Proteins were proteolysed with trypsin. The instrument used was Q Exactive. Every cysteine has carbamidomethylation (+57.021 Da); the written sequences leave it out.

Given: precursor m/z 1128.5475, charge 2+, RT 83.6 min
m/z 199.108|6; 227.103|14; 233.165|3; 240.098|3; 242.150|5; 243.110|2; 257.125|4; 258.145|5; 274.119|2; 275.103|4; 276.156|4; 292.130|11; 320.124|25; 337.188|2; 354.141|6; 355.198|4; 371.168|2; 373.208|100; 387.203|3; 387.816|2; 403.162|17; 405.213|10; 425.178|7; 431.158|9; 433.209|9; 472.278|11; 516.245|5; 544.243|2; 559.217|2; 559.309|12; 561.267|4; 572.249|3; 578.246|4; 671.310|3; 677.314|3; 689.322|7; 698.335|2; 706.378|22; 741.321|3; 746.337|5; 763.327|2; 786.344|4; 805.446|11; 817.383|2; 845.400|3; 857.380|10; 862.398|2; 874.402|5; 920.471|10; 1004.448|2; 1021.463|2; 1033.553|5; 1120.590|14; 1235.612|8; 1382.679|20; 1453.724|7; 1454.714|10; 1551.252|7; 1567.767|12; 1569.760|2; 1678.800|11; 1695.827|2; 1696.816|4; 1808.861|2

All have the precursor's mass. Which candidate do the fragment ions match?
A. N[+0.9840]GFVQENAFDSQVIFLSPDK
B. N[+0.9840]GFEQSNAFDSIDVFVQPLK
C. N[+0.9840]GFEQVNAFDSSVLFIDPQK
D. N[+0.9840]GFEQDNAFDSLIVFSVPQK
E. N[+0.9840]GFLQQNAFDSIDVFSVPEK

Answer E: N[+0.9840]GFLQQNAFDSIDVFSVPEK.

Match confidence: 0.95
Fragment ions:
  276.156 y2
  373.208 y3
  472.278 y4
  559.309 y5
  706.378 y6
  805.446 y7
  920.471 y8
  1033.553 y9
  1120.590 y10
  1235.612 y11
  1382.679 y12
  1453.724 y13
  1567.767 y14
  1695.827 y15
  320.124 b3
  433.209 b4
  561.267 b5
  689.322 b6
  874.402 b8
  1021.463 b9
  258.145 y2-H2O
  355.198 y3-H2O
  1678.800 y15-NH3
  544.243 b5-NH3
  671.310 b6-H2O
  786.344 b7-NH3
  857.380 b8-NH3
  1004.448 b9-NH3
  292.130 a3
  405.213 a4
  199.108 internal-PE-CO
  227.103 internal-PE
  242.150 internal-LQ
  243.110 internal-QN
  257.125 internal-QQ
  371.168 internal-QQN